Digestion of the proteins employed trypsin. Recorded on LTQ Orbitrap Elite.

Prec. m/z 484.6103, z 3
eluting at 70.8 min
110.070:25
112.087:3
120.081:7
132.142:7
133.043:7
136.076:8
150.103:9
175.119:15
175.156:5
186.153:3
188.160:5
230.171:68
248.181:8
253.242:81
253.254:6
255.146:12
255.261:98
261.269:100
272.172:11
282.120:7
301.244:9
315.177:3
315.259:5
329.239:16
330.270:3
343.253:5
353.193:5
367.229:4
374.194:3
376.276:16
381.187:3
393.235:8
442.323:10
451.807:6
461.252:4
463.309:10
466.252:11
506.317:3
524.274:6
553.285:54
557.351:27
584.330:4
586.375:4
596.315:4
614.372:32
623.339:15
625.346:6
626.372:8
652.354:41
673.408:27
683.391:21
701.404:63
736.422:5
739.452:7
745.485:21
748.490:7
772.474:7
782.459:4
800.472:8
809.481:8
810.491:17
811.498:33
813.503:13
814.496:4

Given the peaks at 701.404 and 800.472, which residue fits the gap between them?
Observed difference: 99.068. Matching residue: valine (V). Residue mass: 99.068.

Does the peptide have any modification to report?
Yes, the peptide is modified: a TMT 6/10/11-plex tag on the N-terminus.

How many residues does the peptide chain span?
12 residues.

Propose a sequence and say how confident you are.
[TMT6plex]-VIDGSVVSGHPR
Confidence: 99%
Alternatives: -

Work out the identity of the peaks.
y1+ at 175.119, y2+ at 272.172, y4+ at 466.252, y5+ at 553.285, y6+ at 652.354, b1+ at 329.239, b2+ at 442.323, b3+ at 557.351, b4+ at 614.372, b5+ at 701.404, b6+ at 800.472, y2-NH3+ at 255.146, b5-H2O+ at 683.391, b6-H2O+ at 782.459, a1+ at 301.244, a4+ at 586.375, a5+ at 673.408, a6+ at 772.474, internal SGH at 282.120, internal VSGH at 381.187, imm(H) at 110.070, imm(R-NH3) at 112.087, whole tag at 230.171

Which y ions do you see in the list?
y1, y2, y4, y5 and y6.

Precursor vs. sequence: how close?
The calculated value is m/z 484.6104, and the resulting error is -0.3 ppm.